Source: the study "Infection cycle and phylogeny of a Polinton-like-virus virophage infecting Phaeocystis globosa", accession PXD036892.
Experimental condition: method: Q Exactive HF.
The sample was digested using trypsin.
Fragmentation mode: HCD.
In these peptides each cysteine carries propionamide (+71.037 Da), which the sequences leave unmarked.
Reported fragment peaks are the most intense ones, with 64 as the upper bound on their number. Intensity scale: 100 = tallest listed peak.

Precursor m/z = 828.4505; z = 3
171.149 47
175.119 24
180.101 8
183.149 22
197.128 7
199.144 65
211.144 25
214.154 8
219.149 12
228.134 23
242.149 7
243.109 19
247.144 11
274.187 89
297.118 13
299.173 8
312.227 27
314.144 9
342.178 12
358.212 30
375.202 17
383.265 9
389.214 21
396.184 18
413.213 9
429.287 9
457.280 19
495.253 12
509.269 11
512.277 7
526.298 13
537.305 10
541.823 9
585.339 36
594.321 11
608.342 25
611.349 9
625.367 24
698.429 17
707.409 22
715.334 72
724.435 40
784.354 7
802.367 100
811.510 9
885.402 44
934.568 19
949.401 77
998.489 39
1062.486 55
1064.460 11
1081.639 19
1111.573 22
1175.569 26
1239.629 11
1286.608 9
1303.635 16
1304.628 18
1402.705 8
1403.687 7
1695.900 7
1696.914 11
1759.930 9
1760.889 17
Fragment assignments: 175.119 is y1, 274.187 is y2, 389.214 is y3, 715.334 is y6, 802.367 is y7, 949.401 is y8, 1062.486 is y9, 1175.569 is y10, 1303.635 is y11, 1402.705 is y12, 199.144 is b2, 312.227 is b3, 383.265 is b4, 625.367 is b7, 724.435 is b8, 934.568 is b10, 1081.639 is b11, 784.354 is y7-18, 885.402 is y8-64, 998.489 is y9-64, 1111.573 is y10-64, 1239.629 is y11-64, 1286.608 is y11-17, 1695.900 is y15-64, 537.305 is b6-17, 608.342 is b7-17, 707.409 is b8-17, 171.149 is a2, 183.149 is int. PI-28, 197.128 is int. VP, 211.144 is int. PI, 214.154 is int. QL-28, 219.149 is int. FV-28, 228.134 is int. VQ, 242.149 is int. QL, 243.109 is int. ANG, 247.144 is int. FV, 299.173 is int. IAN, 314.144 is int. ANGA, 342.178 is int. NGAV, 358.212 is int. PIF, 375.202 is int. FVQ, 457.280 is int. VPIF, 585.339 is int. PIFVQ, 1304.628 is y11 isotope, 1696.914 is y15-64 isotope
Call: VVIANGAVPIFVQLLM[Oxidation]SPNDDVR
Posterior probability: 0.99
Modified residues: oxidation on M16; Molecular formula: C111H183N29O33S; Theoretical neutral mass: 2482.3254 Da; Matched intensity: 86%; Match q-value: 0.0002; From protein: IBB domain-containing protein (PANT1444_LOCUS16721, A0A7S0HUQ3); Position in protein: 157-179; Measured neutral mass: 2482.330 Da; Stretches of unproven order: N5-A7, P9-I10, P18-D20